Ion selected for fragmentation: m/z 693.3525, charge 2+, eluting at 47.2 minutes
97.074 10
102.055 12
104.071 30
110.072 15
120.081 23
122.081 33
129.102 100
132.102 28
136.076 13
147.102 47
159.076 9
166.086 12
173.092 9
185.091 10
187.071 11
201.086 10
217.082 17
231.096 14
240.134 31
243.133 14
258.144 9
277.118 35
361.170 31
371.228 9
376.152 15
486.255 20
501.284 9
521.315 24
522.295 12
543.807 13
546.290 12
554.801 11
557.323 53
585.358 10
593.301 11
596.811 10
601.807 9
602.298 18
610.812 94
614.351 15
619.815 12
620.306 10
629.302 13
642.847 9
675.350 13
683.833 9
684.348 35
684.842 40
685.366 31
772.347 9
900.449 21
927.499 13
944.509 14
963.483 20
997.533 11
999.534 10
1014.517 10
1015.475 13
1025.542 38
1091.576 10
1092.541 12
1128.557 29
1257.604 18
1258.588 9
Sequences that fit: {"KEIDKKSDFEF": "99%"}
PTMs: none | Monoisotopic mass: 1384.6874 Da | Precursor mass error: +2.2 ppm | Bond coverage: 8 of 10 | Observed mass: 1384.690 Da | Order taken from the database: K6-D8
Interpreted peaks: {"b10^2": 610.812, "precursor-17^2": 684.842, "precursor-18^2": 684.348, "y2-18": 277.118, "b2-18": 240.134, "y9": 1128.557, "immonium F": 120.081, "y7": 900.449, "b4": 486.255, "y10": 1257.604, "b10-17^2": 602.298, "b5": 614.351, "b8": 944.509, "y8": 1015.475, "y10^2": 629.302, "b9^2": 546.290, "y1": 166.086, "immonium E": 102.055, "y10-18^2": 620.306, "b9": 1091.576, "y6": 772.347, "b2": 258.144, "b10-18^2": 601.807, "b3": 371.228}

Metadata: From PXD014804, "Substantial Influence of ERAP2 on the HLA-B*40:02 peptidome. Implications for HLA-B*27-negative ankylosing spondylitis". Species of origin: Homo sapiens. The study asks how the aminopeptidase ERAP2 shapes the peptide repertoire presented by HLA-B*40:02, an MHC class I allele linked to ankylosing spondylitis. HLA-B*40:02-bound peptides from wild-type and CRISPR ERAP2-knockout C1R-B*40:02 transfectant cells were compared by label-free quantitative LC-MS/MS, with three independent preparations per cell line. HLA class I peptides immunopurified from 1x10^9 cells with W6/32 antibody, eluted with 1% TFA, 5 kDa filtered; Reprosil C18-Aqua capillary column, 180 min 7-40% acetonitrile gradient, Q Exactive Plus data-dependent MS/MS. No protease step here; the peptides were measured undigested. Fragmentation was done with HCD.